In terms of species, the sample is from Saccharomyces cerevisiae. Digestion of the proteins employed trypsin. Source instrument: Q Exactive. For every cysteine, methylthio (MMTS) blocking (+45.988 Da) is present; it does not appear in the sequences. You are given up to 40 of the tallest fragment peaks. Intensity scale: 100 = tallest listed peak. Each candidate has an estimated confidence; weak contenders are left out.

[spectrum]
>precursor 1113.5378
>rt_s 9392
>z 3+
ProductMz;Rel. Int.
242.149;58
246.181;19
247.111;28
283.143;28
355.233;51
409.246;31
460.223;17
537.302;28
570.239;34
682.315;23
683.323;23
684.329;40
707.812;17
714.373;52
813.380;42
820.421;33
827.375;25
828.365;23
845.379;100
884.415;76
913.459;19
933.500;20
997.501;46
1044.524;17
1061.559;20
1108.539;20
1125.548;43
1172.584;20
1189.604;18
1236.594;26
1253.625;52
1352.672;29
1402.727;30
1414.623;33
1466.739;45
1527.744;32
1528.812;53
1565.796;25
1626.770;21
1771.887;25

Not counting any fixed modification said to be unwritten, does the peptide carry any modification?
Yes, as follows: oxidation on M14 and oxidation on M23.

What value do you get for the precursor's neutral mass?
3337.592 Da, i.e. (m/z − 1.00728) × 3.

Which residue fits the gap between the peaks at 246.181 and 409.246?
They sit 163.065 apart, and that matches tyrosine (Y) (residue mass 163.063).

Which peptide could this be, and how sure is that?
  FYENKYPEIDDIVM(+15.99)VNVQQIAEM(+15.99)GAYVK - secure, 99%

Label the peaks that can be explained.
int(QI) (242.149), y2 (246.181), int(VM(+15.99)) (247.111), a2 (283.143), y3 (409.246), int(VM(+15.99)VN) (460.223), y5 (537.302), int(PEIDD) (570.239), b5 (682.315), int(PEIDDI) (683.323), y6 (684.329), b11^2+ (707.812), y7 (813.380), y8-64 (820.421), b6-18 (827.375), b6-17 (828.365), b6 (845.379), y8 (884.415), y9-64 (933.500), y9 (997.501), y10-64 (1061.559), y10-17 (1108.539), y10 (1125.548), y11-17 (1236.594), y11 (1253.625), y12 (1352.672), y13-64 (1402.727), b11 (1414.623), y13 (1466.739), y14 (1565.796), b13 (1626.770)

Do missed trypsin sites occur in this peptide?
1 in total, after K5.

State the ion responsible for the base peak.
The ion b6 gives the peak at m/z 845.379; it corresponds to the first 6 residues (FYENKY), charge 1+.

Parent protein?
Eukaryotic translation initiation factor 2 subunit alpha (SUI2, P20459), residues 8 to 35.

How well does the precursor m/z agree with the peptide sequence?
By calculation the m/z is 1113.5368, which means an error of +0.9 ppm.